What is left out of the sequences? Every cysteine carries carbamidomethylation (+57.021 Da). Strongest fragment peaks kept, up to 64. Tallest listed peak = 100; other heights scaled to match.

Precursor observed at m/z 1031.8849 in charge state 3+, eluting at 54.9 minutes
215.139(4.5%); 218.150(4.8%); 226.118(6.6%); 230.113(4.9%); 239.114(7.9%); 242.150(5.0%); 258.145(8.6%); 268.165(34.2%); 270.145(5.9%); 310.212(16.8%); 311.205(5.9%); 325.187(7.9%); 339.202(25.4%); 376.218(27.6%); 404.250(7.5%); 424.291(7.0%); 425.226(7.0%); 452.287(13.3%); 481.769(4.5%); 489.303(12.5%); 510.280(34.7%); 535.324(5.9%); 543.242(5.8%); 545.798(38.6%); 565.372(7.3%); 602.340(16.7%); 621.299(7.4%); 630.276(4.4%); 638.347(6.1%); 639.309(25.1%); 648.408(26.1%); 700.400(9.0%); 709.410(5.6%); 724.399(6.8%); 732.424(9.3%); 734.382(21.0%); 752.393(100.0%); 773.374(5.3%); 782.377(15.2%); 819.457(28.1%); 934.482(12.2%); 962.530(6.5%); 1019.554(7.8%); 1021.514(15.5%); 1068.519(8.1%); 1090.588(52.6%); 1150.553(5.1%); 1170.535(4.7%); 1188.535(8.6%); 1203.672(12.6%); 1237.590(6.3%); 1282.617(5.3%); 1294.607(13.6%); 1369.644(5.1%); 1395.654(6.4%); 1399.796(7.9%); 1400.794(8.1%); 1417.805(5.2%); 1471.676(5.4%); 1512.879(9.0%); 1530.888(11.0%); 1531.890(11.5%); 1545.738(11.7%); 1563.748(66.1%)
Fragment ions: y3 376.218; y4 489.303; y7 732.424; y8 819.457; y9 934.482; y10 1021.514; y11 1150.553; y12 1237.590; y13 1294.607; y14 1395.654; y16 1563.748; y16^2+ 782.377; b2 239.114; b6 639.309; b7 752.393; b8^2+ 425.226; b9 962.530; b9^2+ 481.769; b10 1019.554; b10^2+ 510.280; b11 1090.588; b11^2+ 545.798; b12 1203.672; b12^2+ 602.340; b14 1417.805; b14^2+ 709.410; b15 1530.888; y2-NH3 258.145; y16-H2O 1545.738; y16-H2O^2+ 773.374; b6-H2O 621.299; b7-H2O 734.382; b14-H2O 1399.796; b14-H2O^2+ 700.400; b15-H2O 1512.879; a7 724.399; internal LT 215.139; internal TQ 230.113; internal LGA 242.150; internal PLG 268.165; internal PAT 270.145; internal PLGA 339.202; internal PLGAI 452.287; internal PATGSE 543.242; internal PLGAIL 565.372; b14-H2O isotope 1400.794; b15 isotope 1531.890
Sequences that fit:
#1 HTVTEAIPLGAILTLPATGSESN[+0.9840]SGSVITQK, near certain
PTMs: deamidation on N23; Theoretical neutral mass: 3092.6241 Da; Mass error: +2.8 ppm; Intensity explained: 85%; Bond coverage: 20 of 30; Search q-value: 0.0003; Taxon: Aliivibrio salmonicida; Measured neutral mass: 3092.633 Da; Order taken from the database: H1-T2, V3-A6, L13-T14, P16-A17, G25-V27, T29-K31

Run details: The sample was prepared from Aliivibrio salmonicida LFI1238. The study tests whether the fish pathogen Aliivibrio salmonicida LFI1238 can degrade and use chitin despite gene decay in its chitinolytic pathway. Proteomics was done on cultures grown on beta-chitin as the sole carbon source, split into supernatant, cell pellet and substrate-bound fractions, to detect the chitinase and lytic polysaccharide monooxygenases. The sample: strain: LFI1238; medium: minimal medium with 1% beta-chitin as sole carbon source; time: mid-exponential phase. The peptides result from digestion with trypsin. The instrument was Q Exactive, and the fragmentation method was HCD.